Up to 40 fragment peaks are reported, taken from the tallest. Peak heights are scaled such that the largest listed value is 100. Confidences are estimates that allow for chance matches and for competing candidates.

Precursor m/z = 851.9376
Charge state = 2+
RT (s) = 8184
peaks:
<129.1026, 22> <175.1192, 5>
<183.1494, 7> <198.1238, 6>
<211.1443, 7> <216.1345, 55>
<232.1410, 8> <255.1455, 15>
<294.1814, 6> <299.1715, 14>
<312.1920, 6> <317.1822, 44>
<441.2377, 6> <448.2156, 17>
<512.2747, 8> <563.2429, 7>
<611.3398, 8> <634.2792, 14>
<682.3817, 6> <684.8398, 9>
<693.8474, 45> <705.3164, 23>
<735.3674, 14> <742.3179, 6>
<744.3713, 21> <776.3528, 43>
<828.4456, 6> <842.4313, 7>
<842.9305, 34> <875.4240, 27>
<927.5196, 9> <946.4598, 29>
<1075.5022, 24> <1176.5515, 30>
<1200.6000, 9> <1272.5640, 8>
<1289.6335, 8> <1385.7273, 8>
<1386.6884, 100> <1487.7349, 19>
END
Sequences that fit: {"SKTPLTEAVAAADSQ(deam)GR": "98%"}
Calculated mass: 1701.8533 Da; Explained intensity: 89%; Bond coverage: 14 of 16; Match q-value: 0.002; Measured neutral mass: 1701.861 Da
Marked peaks:
mz,ion
175.1192,y1+
183.1494,int(PL-CO)
198.1238,b2-H2O+
211.1443,int(PL)
216.1345,b2+
232.1410,y2+
294.1814,int(TPL-H2O)
299.1715,b3-H2O+
312.1920,int(TPL)
317.1822,b3+
441.2377,int(PLTE)
448.2156,y4+
512.2747,int(PLTEA)
563.2429,y5+
611.3398,b6-NH3+
634.2792,y6+
684.8398,y14-H2O++
693.8474,y14++
705.3164,y7+
735.3674,y15-H2O++
744.3713,y15++
776.3528,y8+
828.4456,b8+
842.9305,precursor-H2O++
875.4240,y9+
927.5196,b9+
946.4598,y10+
1075.5022,y11+
1176.5515,y12+
1289.6335,y13+
1386.6884,y14+
1487.7349,y15+

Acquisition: Sample conditions: organism: Synechococcus; treatment: cyanophage infection. Digestion protease: trypsin. The instrument in this experiment was Q Exactive; ions were fragmented by HCD.